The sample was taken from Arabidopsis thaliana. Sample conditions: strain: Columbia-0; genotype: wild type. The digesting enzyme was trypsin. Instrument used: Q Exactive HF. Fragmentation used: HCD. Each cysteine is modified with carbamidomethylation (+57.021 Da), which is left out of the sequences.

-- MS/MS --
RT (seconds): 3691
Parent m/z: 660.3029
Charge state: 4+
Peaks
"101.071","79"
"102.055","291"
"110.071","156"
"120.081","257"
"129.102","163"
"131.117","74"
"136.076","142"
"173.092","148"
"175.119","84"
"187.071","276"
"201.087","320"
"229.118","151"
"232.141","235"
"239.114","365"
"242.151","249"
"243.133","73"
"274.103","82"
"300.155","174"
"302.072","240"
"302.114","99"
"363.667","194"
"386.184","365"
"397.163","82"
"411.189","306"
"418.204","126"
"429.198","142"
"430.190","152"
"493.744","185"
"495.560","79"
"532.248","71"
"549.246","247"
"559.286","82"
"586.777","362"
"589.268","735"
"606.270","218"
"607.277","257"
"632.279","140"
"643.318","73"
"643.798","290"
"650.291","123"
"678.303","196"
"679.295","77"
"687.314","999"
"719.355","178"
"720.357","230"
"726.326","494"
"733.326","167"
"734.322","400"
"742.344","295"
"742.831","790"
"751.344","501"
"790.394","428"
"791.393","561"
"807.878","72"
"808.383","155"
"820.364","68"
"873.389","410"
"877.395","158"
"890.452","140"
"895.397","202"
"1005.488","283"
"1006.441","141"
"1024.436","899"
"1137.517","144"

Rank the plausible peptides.
THFYTTSGELQSNGELFHGNGEGR
ID confidence: 99%

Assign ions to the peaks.
- imm(Q), 101.071
- imm(E), 102.055
- imm(H), 110.071
- imm(F), 120.081
- imm(Y), 136.076
- y1, 175.119
- int(GE), 187.071
- y2, 232.141
- b2, 239.114
- int(LQ), 242.151
- int(EL), 243.133
- int(SGE), 274.103
- int(GEL), 300.155
- y7 2+, 363.667
- b3, 386.184
- y4, 418.204
- y9 2+, 493.744
- y5, 532.248
- b4, 549.246
- y11 2+, 586.777
- y6, 589.268
- b5-H2O, 632.279
- y12 2+, 643.798
- b5, 650.291
- y13-H2O 2+, 678.303
- y13 2+, 687.314
- y7, 726.326
- b6-H2O, 733.326
- y14-H2O 2+, 742.344
- y14-NH3 2+, 742.831
- b6, 751.344
- y15 2+, 807.878
- b7-H2O, 820.364
- y8, 873.389
- b8, 895.397
- b9, 1024.436
- b10, 1137.517

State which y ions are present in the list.
y1, y2, y4, y5, y6, y7, y8, y9, y11, y12, y13 and y15.

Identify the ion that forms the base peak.
For m/z 687.314, the assignment is y13 2+: the last 13 residues (SNGELFHGNGEGR), charge 2+.